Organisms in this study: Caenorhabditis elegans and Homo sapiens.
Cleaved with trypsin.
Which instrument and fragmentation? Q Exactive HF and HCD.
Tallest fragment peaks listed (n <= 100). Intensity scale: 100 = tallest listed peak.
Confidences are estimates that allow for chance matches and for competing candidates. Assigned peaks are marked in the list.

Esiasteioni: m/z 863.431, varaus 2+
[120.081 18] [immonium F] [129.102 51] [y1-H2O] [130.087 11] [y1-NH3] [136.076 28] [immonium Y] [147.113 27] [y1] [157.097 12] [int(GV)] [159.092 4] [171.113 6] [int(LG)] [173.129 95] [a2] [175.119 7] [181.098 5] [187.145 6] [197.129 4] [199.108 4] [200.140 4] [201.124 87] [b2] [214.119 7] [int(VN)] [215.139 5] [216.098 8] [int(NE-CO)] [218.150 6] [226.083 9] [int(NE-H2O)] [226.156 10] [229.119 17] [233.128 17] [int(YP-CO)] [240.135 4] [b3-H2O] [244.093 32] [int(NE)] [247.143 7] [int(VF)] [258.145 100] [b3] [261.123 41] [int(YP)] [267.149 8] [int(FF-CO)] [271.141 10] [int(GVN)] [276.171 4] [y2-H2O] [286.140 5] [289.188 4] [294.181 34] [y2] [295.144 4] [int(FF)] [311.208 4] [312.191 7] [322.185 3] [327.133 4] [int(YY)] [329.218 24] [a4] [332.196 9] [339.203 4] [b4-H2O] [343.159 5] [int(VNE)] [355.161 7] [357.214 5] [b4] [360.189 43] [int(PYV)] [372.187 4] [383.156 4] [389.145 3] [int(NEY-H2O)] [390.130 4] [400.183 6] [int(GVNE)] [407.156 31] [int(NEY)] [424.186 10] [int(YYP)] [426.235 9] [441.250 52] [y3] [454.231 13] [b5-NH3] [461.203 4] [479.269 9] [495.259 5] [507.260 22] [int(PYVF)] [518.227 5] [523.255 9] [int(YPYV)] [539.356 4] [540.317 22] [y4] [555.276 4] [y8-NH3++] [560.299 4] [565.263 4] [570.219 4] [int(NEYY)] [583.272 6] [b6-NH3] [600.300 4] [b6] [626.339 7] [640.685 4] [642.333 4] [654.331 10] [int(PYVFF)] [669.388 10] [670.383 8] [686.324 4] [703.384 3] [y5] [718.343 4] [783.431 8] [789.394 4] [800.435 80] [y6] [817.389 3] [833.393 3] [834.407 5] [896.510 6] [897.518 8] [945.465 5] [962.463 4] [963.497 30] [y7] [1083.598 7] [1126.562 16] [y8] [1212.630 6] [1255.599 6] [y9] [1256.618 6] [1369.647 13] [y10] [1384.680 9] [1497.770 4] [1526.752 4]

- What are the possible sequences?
  SLGVNEYYPYVFFK (very high, 99%)

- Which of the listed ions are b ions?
  b2, b3, b4 and b6.

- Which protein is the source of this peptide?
  V-type proton ATPase subunit C (vha-11, Q9XXU9, Caenorhabditis elegans), residues 363 to 376.

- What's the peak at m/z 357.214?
  m/z 357.214 corresponds to b4, i.e. the first 4 residues (SLGV), charge 1+.